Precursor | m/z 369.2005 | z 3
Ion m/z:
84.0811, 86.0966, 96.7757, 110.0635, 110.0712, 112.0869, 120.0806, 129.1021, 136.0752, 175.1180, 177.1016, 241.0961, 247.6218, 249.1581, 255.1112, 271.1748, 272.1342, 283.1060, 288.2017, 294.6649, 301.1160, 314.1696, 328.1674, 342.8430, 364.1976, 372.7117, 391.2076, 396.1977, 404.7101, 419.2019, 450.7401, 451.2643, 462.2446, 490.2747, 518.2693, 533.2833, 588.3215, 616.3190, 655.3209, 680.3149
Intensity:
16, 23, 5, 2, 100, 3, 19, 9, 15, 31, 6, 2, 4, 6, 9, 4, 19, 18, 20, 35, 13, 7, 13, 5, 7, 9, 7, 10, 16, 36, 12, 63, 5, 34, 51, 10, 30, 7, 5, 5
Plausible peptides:
1. RDFVHYLR (confidence 99%)
PTMs: none
Theoretical neutral mass: 1104.5829 Da
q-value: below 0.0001
Fragment ions:
ion	m/z
immonium H	110.07
y(3)	451.26
b(4)	518.27
b(3)	419.20
y(4)++	294.66
a(4)	490.27
y(1)	175.12
y(4)	588.32
immonium L/I	86.10
y(2)	288.20
b(2)	272.13
immonium F	120.08
immonium Y	136.08
b(5)++	328.17
a(3)	391.21
y(2)-NH3	271.17
immonium R-NH3	112.09

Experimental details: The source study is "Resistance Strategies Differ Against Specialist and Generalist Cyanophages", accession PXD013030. The study examines how naturally resistant marine Synechococcus cyanobacteria resist infection by specialist and generalist cyanophages, and whether resistance acts outside the cell (blocking entry) or inside it (arrest during infection). Proteomics was run on cyanobacterial cultures infected with cyanophages, plus an uninfected culture. Sample conditions: organism: Synechococcus; treatment: cyanophage infection. Enzymatic digestion was performed using trypsin. Acquisition: HCD on Q Exactive.